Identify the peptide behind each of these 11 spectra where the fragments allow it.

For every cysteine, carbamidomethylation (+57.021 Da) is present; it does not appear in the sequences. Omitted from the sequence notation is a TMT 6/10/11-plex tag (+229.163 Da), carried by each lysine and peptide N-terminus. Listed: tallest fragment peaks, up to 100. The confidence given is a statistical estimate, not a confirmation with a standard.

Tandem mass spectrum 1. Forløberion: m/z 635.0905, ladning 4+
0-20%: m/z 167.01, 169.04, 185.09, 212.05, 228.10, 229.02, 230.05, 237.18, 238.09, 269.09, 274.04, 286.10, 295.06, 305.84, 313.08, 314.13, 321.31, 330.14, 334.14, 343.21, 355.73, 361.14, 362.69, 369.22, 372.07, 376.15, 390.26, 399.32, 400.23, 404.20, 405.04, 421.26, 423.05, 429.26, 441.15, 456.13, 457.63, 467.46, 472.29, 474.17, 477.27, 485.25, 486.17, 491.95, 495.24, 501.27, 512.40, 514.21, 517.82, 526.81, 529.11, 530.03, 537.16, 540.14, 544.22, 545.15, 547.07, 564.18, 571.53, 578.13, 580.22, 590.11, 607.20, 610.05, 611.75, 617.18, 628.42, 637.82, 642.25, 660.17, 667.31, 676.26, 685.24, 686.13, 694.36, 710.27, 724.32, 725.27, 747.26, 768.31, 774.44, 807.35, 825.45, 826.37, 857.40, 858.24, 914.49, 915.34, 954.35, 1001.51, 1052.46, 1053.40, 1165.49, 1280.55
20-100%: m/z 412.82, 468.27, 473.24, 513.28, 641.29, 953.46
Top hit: GLLPGGTQVLDGTSGFS[Phospho]PAPK
Certainty: 0.98
Calculated monoisotopic mass: 2536.3344 Da
Species: Homo sapiens
Order not fixed by the main ion series: G1-L2, P4-G5, L10-D11, G12-S17
Labelled peaks: [(237.18, "y2++"), (376.15, "y1"), (400.23, "b2"), (429.26, "y6-H3PO4++"), (457.63, "y7-H3PO4++"), (473.24, "y2"), (474.17, "y2 iso1"), (485.25, "a3"), (495.24, "b3-H2O"), (501.27, "y8-H3PO4++"), (513.28, "b3"), (514.21, "b3 iso1"), (526.81, "b9++"), (544.22, "y3"), (545.15, "y3 iso1"), (580.22, "y10-H3PO4++"), (637.82, "y11-H3PO4++"), (641.29, "y4"), (642.25, "y4 iso1"), (667.31, "b5"), (694.36, "y12-H3PO4++"), (710.27, "y5-H3PO4"), (724.32, "b6"), (725.27, "b6 iso1"), (807.35, "b7-H2O"), (825.45, "b7"), (826.37, "b7 iso1"), (857.40, "y6-H3PO4"), (858.24, "y6-H3PO4 iso1"), (914.49, "y7-H3PO4"), (953.46, "b8"), (954.35, "b8 iso1"), (1001.51, "y8-H3PO4"), (1052.46, "b9"), (1053.40, "b9 iso1"), (1280.55, "b11")]

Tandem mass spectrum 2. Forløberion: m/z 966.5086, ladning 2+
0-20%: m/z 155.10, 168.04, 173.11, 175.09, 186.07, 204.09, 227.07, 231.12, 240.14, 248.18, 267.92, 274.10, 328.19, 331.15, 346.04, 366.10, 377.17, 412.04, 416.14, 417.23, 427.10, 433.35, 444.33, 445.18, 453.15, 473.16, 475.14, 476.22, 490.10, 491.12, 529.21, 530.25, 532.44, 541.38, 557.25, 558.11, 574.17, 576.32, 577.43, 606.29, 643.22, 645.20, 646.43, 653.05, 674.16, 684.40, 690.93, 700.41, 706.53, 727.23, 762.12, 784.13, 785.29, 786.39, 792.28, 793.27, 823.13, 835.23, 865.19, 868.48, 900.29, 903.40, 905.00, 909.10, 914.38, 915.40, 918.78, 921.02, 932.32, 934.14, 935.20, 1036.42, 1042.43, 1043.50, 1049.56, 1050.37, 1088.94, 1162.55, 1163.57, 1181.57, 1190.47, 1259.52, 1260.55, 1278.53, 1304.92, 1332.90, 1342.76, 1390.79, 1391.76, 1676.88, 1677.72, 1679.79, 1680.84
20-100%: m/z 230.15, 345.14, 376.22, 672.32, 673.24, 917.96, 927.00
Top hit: DVLDIEQFS[Phospho]TVK
Certainty: 0.98
Calculated monoisotopic mass: 1931.0059 Da
Order not fixed by the main ion series: I5-E6, F8-S9, T10-V11
Labelled peaks: [(345.14, "b1"), (376.22, "y1"), (377.17, "y1 iso1"), (416.14, "a2"), (444.33, "b2"), (529.21, "a3"), (557.25, "b3"), (576.32, "y3"), (577.43, "y3 iso1"), (672.32, "b4"), (673.24, "b4 iso1"), (914.38, "b6"), (917.96, "precursor-H3PO4++"), (1042.43, "b7"), (1049.56, "y7-H3PO4"), (1162.55, "y8-H3PO4"), (1390.79, "y10-H3PO4")]

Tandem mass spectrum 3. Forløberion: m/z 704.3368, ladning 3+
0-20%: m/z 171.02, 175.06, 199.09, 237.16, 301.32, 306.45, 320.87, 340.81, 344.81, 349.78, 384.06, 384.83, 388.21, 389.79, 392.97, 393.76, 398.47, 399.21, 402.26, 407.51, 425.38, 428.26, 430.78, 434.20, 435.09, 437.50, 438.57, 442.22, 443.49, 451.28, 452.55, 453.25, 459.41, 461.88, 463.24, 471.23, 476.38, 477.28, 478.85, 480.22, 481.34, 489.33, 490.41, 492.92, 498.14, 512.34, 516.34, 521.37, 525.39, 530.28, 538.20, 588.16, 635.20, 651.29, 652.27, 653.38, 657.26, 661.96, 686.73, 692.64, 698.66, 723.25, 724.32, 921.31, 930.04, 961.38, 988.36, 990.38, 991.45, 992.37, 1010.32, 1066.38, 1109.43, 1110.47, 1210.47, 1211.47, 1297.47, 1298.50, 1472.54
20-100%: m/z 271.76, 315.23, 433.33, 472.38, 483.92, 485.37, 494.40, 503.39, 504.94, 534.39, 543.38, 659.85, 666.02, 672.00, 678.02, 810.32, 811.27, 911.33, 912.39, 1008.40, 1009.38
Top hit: RSS[Phospho]SSSTTPTSANSLYR
Certainty: 0.70
Runners-up: RSSS[Phospho]SSTTPTSANSLYR, 0.20; RS[Phospho]SSSSTTPTSANSLYR, 0.05
Species: Homo sapiens
Labelled peaks (top candidate): [(175.06, "y1"), (237.16, "b2++"), (271.76, "b3-H3PO4++"), (315.23, "b4-H3PO4++"), (320.87, "b3++ or y2-NH3"), (402.26, "b6-H3PO4++"), (452.55, "b7-H3PO4++"), (503.39, "b8-H3PO4++"), (504.94, "y9++"), (538.20, "y4"), (543.38, "b8-H2O++"), (635.20, "y5-NH3"), (651.29, "b10++"), (652.27, "y5"), (672.00, "precursor-H3PO4+++"), (692.64, "y13++"), (723.25, "y6"), (810.32, "y7"), (911.33, "y8"), (990.38, "y9-H2O"), (1008.40, "y9"), (1109.43, "y10"), (1210.47, "y11"), (1297.47, "y12")]

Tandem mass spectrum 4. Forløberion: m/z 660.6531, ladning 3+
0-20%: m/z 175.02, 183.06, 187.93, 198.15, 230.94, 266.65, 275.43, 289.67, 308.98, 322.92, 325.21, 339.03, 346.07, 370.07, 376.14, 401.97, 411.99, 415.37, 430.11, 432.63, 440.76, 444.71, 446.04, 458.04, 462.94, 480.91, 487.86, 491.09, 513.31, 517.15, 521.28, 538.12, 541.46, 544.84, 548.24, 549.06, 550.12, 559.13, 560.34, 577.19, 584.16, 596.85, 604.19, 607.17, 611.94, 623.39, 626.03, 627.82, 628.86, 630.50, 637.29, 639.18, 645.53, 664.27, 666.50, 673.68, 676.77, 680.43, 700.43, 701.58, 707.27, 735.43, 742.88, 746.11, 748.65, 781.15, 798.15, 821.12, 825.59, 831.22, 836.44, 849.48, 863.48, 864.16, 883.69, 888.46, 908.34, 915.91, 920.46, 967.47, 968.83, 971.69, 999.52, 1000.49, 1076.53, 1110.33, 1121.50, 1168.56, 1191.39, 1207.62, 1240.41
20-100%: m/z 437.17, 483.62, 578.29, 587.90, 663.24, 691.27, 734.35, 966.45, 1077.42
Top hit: FNSLPQYS[Phospho]PVTFDR
Certainty: 0.99
Calculated monoisotopic mass: 1978.9393 Da
Species: Homo sapiens
Order not fixed by the main ion series: F1-N2, Q6-S8, F12-D13
Labelled peaks: [(175.02, "y1"), (437.17, "y3"), (483.62, "y8-H3PO4++"), (491.09, "b2"), (538.12, "y4"), (550.12, "a3"), (578.29, "b3"), (596.85, "y9++"), (623.39, "b9-H3PO4++"), (637.29, "y5"), (645.53, "y10++"), (663.24, "b9-H2O++ or a4"), (691.27, "b4"), (701.58, "y11++"), (734.35, "y6"), (735.43, "y6 iso1")]

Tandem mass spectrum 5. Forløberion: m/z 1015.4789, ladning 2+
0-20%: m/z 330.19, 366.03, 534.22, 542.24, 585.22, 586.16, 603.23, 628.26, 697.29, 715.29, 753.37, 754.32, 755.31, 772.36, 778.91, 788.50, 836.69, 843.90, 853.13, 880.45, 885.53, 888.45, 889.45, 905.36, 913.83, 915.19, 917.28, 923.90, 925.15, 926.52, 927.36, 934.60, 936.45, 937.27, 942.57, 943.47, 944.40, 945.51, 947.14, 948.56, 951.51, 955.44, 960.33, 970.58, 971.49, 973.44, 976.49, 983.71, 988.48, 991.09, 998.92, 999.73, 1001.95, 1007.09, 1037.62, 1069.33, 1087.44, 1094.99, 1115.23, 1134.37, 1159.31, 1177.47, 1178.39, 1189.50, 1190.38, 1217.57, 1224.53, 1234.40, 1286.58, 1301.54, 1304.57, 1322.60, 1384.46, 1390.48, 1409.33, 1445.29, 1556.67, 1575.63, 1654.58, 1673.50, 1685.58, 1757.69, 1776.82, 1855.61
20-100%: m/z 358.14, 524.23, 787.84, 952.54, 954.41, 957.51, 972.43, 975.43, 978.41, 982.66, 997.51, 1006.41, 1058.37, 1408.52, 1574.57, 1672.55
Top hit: QPS[Phospho]PSHDGSLSPLQDR
Certainty: 0.90
Runners-up: QPSPS[Phospho]HDGSLSPLQDR, 0.10
Calculated monoisotopic mass: 2028.9469 Da
Species: Homo sapiens
Order not fixed by the main ion series: P4-S5, G8-L10, P12-R16
Labelled peaks (top candidate): [(330.19, "a1"), (358.14, "b1"), (524.23, "b3-H3PO4"), (628.26, "y5"), (697.29, "y6-H2O"), (715.29, "y6"), (787.84, "y15-H3PO4++"), (954.41, "y9-H2O"), (960.33, "b7-H3PO4"), (972.43, "y9"), (973.44, "y9 iso1"), (1006.41, "precursor-H2O++"), (1058.37, "b7"), (1087.44, "y10"), (1217.57, "b10-H3PO4"), (1224.53, "y11"), (1304.57, "b11-H3PO4"), (1384.46, "b11-H2O"), (1408.52, "y13"), (1409.33, "y13 iso1"), (1574.57, "y15-H3PO4"), (1575.63, "y14"), (1654.58, "y15-H2O"), (1672.55, "y15"), (1673.50, "y15 iso1"), (1757.69, "b15-H3PO4")]

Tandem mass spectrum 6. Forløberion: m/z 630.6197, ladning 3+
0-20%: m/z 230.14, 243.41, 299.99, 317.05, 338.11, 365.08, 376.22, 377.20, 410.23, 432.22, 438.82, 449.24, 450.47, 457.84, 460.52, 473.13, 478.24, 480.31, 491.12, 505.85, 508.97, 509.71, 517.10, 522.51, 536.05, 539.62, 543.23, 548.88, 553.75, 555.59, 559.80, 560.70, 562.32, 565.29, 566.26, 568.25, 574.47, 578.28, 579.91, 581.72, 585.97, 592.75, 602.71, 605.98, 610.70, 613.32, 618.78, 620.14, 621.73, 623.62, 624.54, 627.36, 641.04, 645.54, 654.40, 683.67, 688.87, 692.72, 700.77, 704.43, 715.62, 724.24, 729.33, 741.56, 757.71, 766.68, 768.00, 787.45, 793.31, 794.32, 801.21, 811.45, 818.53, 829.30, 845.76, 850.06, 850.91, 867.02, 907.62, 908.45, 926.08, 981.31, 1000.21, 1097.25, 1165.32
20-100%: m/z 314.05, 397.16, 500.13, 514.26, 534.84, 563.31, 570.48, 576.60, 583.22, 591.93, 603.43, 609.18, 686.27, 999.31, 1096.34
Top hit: M[Oxidation]HLPS[Phospho]PTDSNFYR
Certainty: 0.98
Calculated monoisotopic mass: 1888.8382 Da
Species: Homo sapiens
Order not fixed by the main ion series: M1-H2, P6-T7, S9-F11, Y12-R13
Labelled peaks: [(314.05, "b3++"), (338.11, "y2"), (397.16, "b5-H3PO4++"), (500.13, "y8++"), (514.26, "b2"), (534.84, "y9-H3PO4++"), (553.75, "b8-H3PO4++"), (602.71, "b8++"), (609.18, "b3-H2O"), (627.36, "b3"), (654.40, "b10-H3PO4++"), (686.27, "y5"), (688.87, "y11++"), (724.24, "b4"), (793.31, "b5-H3PO4"), (801.21, "y6"), (999.31, "y8"), (1000.21, "y8 iso1")]

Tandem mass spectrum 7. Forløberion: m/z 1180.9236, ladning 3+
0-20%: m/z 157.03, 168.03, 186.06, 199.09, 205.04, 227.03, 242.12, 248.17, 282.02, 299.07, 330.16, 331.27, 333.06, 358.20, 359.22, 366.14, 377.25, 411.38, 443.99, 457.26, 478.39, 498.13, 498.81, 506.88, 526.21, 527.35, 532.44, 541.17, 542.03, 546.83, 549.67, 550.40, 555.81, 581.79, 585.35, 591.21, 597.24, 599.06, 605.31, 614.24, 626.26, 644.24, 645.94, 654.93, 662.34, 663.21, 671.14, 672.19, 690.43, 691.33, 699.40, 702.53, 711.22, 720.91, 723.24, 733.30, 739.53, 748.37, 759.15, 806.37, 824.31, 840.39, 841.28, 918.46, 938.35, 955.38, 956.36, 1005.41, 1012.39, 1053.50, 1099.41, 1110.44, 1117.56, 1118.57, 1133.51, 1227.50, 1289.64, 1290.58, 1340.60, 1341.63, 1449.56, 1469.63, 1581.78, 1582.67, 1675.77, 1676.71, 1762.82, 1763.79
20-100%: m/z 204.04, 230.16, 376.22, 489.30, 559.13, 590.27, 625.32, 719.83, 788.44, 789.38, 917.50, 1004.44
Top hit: QVS[Phospho]VTNDGSQLGALVSPECGDLSEPTTLK
Certainty: 0.98
Calculated monoisotopic mass: 3539.7472 Da
Species: Homo sapiens
Order not fixed by the main ion series: S3-V4, S9-V15, P17-E18, G20-D21
Labelled peaks: [(330.16, "a1"), (358.20, "b1"), (376.22, "y1"), (377.25, "y1 iso1"), (457.26, "b2"), (489.30, "y2"), (526.21, "b3-H3PO4"), (590.27, "y3"), (591.21, "y3 iso1"), (614.24, "b10-H3PO4++"), (625.32, "b4-H3PO4"), (626.26, "b4-H3PO4 iso1"), (691.33, "y4"), (723.24, "b4"), (788.44, "y5"), (789.38, "y5 iso1"), (806.37, "b5-H2O"), (824.31, "b5"), (840.39, "b6-H3PO4 or b14++"), (917.50, "y6"), (918.46, "y6 iso1"), (938.35, "b6"), (955.38, "b7-H3PO4"), (956.36, "b7-H3PO4 iso1"), (1004.44, "y7"), (1005.41, "y7 iso1"), (1012.39, "b8-H3PO4"), (1053.50, "b7"), (1110.44, "b8"), (1117.56, "y8"), (1118.57, "y8 iso1"), (1227.50, "b10-H3PO4"), (1289.64, "y10"), (1290.58, "y10 iso1"), (1340.60, "b11-H3PO4"), (1341.63, "b11-H3PO4 iso1"), (1449.56, "y11"), (1581.78, "b14-H3PO4"), (1582.67, "b14-H3PO4 iso1"), (1675.77, "y13"), (1676.71, "y13 iso1"), (1762.82, "y14"), (1763.79, "y14 iso1")]

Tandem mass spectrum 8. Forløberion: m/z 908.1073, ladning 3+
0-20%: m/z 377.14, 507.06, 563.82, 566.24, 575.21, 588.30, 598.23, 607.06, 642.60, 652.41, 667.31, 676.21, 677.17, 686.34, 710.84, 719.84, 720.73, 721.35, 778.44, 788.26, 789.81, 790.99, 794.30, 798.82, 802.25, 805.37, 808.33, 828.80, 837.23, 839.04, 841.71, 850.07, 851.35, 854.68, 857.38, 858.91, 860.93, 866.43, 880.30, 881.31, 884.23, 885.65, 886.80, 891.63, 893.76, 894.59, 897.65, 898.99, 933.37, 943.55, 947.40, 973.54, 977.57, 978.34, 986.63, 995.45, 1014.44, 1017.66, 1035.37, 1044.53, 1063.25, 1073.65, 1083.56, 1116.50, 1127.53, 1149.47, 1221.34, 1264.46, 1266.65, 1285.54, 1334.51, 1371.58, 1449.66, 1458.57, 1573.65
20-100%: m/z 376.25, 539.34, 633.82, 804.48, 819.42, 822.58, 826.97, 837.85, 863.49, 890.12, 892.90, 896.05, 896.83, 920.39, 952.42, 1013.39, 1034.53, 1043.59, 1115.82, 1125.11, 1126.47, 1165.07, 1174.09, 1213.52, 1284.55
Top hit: LM[Oxidation]FNDFLSASSDTQTS[Phospho]LYK
Certainty: 0.95
Calculated monoisotopic mass: 2721.3014 Da
Species: Homo sapiens
Order not fixed by the main ion series: L1-N4
Labelled peaks: [(376.25, "y1"), (377.14, "y1 iso1"), (539.34, "y2"), (575.21, "y7++"), (633.82, "b9-H2O++"), (652.41, "y3"), (667.31, "y9-H2O++"), (676.21, "y9++"), (686.34, "b10++"), (710.84, "y10-H2O++"), (719.84, "y10++"), (721.35, "y4-H3PO4"), (778.44, "b12-H2O++"), (798.82, "y12++"), (819.42, "y4"), (828.80, "b13-H2O++"), (837.85, "b13++"), (866.43, "b5"), (892.90, "b14-H2O++"), (920.39, "y5"), (943.55, "b15-H2O++"), (952.42, "b15++"), (977.57, "y15-H2O++"), (986.63, "y15++"), (995.45, "b6-H2O"), (1013.39, "b6"), (1014.44, "b6 iso1"), (1034.53, "y16-H2O++"), (1043.59, "y16++ or b17-H3PO4++"), (1083.56, "b17-H2O++"), (1125.11, "b18-H3PO4++"), (1126.47, "b7"), (1127.53, "b7 iso1"), (1149.47, "y7"), (1165.07, "b18-H2O++"), (1174.09, "b18++"), (1213.52, "b8"), (1264.46, "y8"), (1266.65, "b9-H2O"), (1284.55, "b9"), (1285.54, "b9 iso1"), (1334.51, "y9-NH3"), (1371.58, "b10"), (1458.57, "b11"), (1573.65, "b12")]

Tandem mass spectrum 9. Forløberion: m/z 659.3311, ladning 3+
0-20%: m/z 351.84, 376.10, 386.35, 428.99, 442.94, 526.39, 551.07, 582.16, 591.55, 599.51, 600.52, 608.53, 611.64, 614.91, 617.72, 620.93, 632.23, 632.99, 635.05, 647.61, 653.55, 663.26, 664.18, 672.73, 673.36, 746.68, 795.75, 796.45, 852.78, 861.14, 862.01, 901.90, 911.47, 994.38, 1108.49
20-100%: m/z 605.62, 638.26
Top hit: KDS[Phospho]ISEDEM[Oxidation]VLR
Certainty: 0.98
Calculated monoisotopic mass: 1974.9739 Da
Species: Homo sapiens
Order not fixed by the main ion series: K1-D2, S3-E6, D7-R12
Labelled peaks: [(351.84, "b2++"), (386.35, "b3-H3PO4++"), (442.94, "b4-H3PO4++"), (599.51, "b6++"), (608.53, "b7-H3PO4++"), (638.26, "y10++"), (653.55, "precursor-H2O+++")]

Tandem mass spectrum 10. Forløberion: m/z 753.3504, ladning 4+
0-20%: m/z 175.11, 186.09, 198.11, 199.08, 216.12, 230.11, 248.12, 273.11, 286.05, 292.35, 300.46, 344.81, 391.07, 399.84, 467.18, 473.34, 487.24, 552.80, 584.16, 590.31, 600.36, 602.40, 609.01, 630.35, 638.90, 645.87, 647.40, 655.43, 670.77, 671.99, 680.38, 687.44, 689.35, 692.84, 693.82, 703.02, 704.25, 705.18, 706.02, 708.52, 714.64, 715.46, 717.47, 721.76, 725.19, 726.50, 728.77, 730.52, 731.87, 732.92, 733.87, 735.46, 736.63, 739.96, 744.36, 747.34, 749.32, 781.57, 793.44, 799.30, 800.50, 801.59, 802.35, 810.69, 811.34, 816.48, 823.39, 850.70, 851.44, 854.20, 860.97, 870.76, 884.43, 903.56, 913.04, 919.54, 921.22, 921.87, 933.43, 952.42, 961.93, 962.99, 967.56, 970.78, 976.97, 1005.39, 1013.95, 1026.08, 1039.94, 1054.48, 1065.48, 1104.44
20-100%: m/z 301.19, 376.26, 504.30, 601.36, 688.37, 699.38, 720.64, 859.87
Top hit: APS[Phospho]EEELHGDQTDFGQGSQSPQK
Certainty: 0.99
Calculated monoisotopic mass: 3009.3759 Da
Species: Homo sapiens
Order not fixed by the main ion series: P2-E5, H8-T12, Q16-G17
Labelled peaks: [(301.19, "b1"), (344.81, "y4++"), (376.26, "y1"), (467.18, "b3-H3PO4"), (487.24, "y2-NH3"), (504.30, "y2"), (552.80, "b8-H3PO4++"), (601.36, "y3"), (602.40, "y3 iso1"), (638.90, "b10-H3PO4++"), (688.37, "y4"), (689.35, "y4 iso1"), (703.02, "b11-H3PO4++"), (704.25, "y11++"), (728.77, "precursor-H3PO4++++"), (802.35, "b12++"), (811.34, "b13-H3PO4++"), (816.48, "y5"), (823.39, "b5"), (859.87, "b13++"), (884.43, "b14-H3PO4++"), (903.56, "y6"), (913.04, "b15-H3PO4++"), (933.43, "b14++"), (952.42, "b6"), (961.93, "b15++"), (967.56, "b7-H3PO4"), (976.97, "b16-H3PO4++"), (1005.39, "b17-H3PO4++"), (1054.48, "b17++"), (1065.48, "b7"), (1104.44, "b8-H3PO4")]

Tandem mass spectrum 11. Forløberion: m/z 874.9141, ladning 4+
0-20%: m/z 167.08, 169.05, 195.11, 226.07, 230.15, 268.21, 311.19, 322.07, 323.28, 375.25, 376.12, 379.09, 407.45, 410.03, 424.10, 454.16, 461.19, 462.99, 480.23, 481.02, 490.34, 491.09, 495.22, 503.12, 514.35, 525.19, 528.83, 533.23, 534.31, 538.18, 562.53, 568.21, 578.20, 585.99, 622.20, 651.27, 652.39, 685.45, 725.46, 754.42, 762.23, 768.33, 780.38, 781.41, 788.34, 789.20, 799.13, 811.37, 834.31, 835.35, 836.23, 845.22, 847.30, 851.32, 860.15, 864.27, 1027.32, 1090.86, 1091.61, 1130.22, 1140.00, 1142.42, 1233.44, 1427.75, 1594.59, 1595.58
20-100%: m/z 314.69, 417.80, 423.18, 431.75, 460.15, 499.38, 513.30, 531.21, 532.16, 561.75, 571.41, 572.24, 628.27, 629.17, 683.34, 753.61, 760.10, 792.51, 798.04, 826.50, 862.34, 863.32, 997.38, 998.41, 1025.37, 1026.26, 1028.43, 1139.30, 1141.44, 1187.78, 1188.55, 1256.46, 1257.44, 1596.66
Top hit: DDAPPHYPPPSTAAASPAGLDLS[Phospho]NGHLDTFR
Certainty: 0.90
Calculated monoisotopic mass: 3495.6299 Da
Species: Homo sapiens
Order not fixed by the main ion series: D1-D2, P5-H6, P10-T12, A13-S16, P17-S23, N24-G25, F30-R31
Labelled peaks: [(314.69, "b4++"), (322.07, "y2"), (423.18, "y3"), (424.10, "y3 iso1"), (431.75, "b6++"), (460.15, "b2"), (461.19, "b2 iso1"), (480.23, "y8++"), (503.12, "a3"), (513.30, "b7++"), (531.21, "b3"), (532.16, "b3 iso1"), (538.18, "y4"), (561.75, "b8++"), (571.41, "y10-H3PO4++"), (628.27, "b4"), (651.27, "y5"), (685.45, "y12-H3PO4++"), (760.10, "y22+++"), (788.34, "y6"), (792.51, "y23+++"), (798.04, "y15-H3PO4++"), (847.30, "y15++"), (862.34, "b6"), (863.32, "b6 iso1"), (997.38, "y19++"), (1025.37, "b7"), (1028.43, "y9-H3PO4"), (1140.00, "y22++"), (1141.44, "y10-H3PO4"), (1142.42, "y10-H3PO4 iso1"), (1187.78, "y24-H3PO4++ or y23++"), (1256.46, "y11-H3PO4")]

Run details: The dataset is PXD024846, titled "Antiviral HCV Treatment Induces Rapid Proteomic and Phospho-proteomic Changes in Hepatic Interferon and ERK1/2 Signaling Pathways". Material from Homo sapiens was analysed. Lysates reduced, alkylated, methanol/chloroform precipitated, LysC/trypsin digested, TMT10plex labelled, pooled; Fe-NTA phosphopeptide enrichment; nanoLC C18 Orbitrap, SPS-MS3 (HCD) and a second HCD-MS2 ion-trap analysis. Instrument = Orbitrap Fusion. Fragment m/z values are accurate only to about 0.5.